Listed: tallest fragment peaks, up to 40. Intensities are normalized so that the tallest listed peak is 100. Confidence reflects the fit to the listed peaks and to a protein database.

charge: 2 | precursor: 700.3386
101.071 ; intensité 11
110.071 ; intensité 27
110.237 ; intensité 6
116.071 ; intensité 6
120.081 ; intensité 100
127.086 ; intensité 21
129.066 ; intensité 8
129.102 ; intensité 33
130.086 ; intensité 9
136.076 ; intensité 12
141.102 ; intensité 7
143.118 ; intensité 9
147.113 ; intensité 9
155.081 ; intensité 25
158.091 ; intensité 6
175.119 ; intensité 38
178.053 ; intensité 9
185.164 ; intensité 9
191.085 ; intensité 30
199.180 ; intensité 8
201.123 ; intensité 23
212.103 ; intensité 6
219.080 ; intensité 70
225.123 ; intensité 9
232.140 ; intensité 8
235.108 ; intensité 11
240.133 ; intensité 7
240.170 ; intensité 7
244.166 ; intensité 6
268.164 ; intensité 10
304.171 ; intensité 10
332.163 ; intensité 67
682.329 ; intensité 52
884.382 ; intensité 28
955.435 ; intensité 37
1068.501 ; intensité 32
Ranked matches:
#1 M(ox)ALLASN(deam)SC(cam)FIR (prob. 0.98)
Formula: C59H98N16O19S2; Theoretical neutral mass: 1398.6636 Da; Intensity explained: 66%; Bond coverage: 6 of 11; Species: Homo sapiens; Measured neutral mass: 1398.663 Da
Explained peaks: y1 +R at 175.12, y5 at 682.33, y7 +SN(deam) at 884.38, y8 +A at 955.44, y9 +L at 1068.50, b2 +M(ox)A at 219.08, b3 +L at 332.16, y1-NH3 at 158.09, b2-CH4SO at 155.08, b3-CH4SO at 268.16, a2 at 191.09, a3 at 304.17, immonium F at 120.08

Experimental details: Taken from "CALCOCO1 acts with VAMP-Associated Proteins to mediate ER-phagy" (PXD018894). Species: Homo sapiens. The sample: strain: Flp-In T-REx HEK293; material: cell lysate; genotype: stable expression of EGFP-CALCOCO1; treatment: bait: EGFP-CALCOCO1; extract: GFP immunoprecipitate. Digestion of the proteins employed trypsin. Instrument: Q Exactive, HCD.